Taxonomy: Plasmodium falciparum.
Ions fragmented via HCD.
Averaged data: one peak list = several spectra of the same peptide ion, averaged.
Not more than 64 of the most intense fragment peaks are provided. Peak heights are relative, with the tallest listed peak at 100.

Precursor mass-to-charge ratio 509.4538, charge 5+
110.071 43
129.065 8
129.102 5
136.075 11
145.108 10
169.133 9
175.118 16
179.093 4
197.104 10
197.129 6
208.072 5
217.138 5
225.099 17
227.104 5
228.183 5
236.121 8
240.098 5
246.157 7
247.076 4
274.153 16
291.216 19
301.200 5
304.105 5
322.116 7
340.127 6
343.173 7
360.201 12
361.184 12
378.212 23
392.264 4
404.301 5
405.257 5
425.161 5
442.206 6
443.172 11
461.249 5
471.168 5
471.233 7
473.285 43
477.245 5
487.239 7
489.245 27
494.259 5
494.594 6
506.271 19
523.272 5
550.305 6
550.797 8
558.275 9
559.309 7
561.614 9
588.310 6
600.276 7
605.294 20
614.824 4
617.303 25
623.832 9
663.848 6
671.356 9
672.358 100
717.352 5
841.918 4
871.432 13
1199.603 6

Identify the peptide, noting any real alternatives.
[iTRAQ4plex]-ESQQLMDSHPEQK[iTRAQ4plex]EDIGQR - very high, 99%

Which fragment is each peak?
175.12 y1
360.20 y3
473.29 y4
588.31 y5
717.35 y6
559.31 y8^2+
623.83 y9^2+
672.36 y10^2+
494.26 y11^3+
523.27 y12^3+
841.92 y13^2+
561.61 y13^3+
605.29 y14^3+
274.15 b1
361.18 b2
489.25 b3
617.30 b4
550.31 y8-H2O^2+
550.80 y8-NH3^2+
614.82 y9-H2O^2+
663.85 y10-NH3^2+
343.17 b2-H2O
471.23 b3-H2O
600.28 b4-NH3
246.16 a1
461.25 a3
197.10 int SH-CO
225.10 int SH
227.10 int PE
247.08 int MD
322.12 int DSH-H2O
340.13 int DSH
471.17 int MDSH
871.43 int PEQK[iTRAQ4plex]ED
110.07 immonium H
145.11 whole tag
494.59 y11^3+ isotope

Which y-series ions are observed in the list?
y1, y3, y4, y5, y6, y8, y9, y10, y11, y12, y13 and y14.